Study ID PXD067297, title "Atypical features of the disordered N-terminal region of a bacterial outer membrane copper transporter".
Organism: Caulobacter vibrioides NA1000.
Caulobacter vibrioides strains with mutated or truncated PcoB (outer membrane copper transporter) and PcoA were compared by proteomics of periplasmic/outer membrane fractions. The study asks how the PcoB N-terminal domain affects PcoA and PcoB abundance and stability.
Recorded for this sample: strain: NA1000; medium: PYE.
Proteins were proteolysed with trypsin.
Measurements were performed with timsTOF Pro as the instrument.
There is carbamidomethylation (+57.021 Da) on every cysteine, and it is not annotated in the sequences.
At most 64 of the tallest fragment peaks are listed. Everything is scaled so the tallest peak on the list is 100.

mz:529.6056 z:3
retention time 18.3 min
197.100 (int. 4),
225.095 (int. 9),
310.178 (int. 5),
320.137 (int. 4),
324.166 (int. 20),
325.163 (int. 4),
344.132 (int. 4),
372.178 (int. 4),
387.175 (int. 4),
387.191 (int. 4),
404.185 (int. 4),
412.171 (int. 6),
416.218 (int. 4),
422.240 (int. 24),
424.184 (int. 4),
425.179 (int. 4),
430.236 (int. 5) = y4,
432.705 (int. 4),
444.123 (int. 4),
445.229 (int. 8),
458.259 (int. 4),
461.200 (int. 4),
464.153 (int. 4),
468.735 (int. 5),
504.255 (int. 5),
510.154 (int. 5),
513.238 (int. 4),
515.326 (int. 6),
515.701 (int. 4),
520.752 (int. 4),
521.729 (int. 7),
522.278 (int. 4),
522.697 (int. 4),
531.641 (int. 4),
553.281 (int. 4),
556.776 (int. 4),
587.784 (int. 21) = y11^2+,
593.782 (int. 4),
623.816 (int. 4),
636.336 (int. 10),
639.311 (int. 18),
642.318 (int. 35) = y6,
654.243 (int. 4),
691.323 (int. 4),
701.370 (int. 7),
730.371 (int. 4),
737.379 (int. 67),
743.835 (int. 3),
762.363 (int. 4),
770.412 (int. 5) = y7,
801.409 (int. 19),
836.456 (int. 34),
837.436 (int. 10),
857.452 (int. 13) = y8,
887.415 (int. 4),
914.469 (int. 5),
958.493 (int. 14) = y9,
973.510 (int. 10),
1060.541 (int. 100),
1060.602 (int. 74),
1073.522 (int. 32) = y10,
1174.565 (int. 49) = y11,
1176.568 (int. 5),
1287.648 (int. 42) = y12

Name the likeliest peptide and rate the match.
GEIITDTSKPDGTPR (prob. 99%)

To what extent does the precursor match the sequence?
m/z (calc) = 529.6055; error = +0.1 ppm.

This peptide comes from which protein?
GDP-L-fucose synthase (fcl, A0A0H3C5H3), residues 274 to 288.

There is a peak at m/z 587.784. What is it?
Peak m/z 587.784 -> y11^2+: the last 11 residues (TDTSKPDGTPR), charge 2+.